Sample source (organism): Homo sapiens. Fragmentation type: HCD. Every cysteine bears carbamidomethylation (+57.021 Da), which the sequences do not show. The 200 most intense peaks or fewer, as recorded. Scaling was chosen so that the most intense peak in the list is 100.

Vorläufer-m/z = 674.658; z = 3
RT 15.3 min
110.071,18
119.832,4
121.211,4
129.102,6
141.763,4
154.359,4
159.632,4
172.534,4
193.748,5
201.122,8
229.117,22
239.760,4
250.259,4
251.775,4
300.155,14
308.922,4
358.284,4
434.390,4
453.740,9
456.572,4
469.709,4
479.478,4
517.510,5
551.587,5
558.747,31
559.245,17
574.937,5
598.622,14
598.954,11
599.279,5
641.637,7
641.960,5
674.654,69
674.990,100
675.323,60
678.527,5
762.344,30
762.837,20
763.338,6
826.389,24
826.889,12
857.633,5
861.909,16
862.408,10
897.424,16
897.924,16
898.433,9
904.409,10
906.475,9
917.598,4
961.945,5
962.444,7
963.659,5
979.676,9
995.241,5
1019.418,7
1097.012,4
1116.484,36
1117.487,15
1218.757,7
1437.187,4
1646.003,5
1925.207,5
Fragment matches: y7 (904.409), y9 +PD (1116.484), y9++ (558.747), y14++ (762.344), y15++ +K (826.389), y16++ +A (861.909), y16+++ (574.937), y17++ +A (897.424), y17+++ (598.622), y18++ +E (961.945), y18+++ (641.637), b2 +VE (229.117), b3 +A (300.155), b10 (906.475), b10++ (453.740), a2 (201.122), precursor+++ (674.654), imm H (110.071), y9++ 13C (559.245), y17+++ 13C (598.954), precursor+++ 13C (674.990), precursor+++ 13C2 (675.323), y15++ 13C (826.889), y16++ 13C (862.408), y17++ 13C (897.924), y17++ 13C2 (898.433), y18++ 13C (962.444), y9 13C (1117.487)
Sequence: VEAAKGAAAHPDSEEQQQR, 90%
Mods: none
Molecular formula: C82H132N28O32
Share of listed intensity explained: 77%
Cleavages seen: 7 of 18
From protein: Talin-1 (TLN1, Q9Y490)
Location: 871-889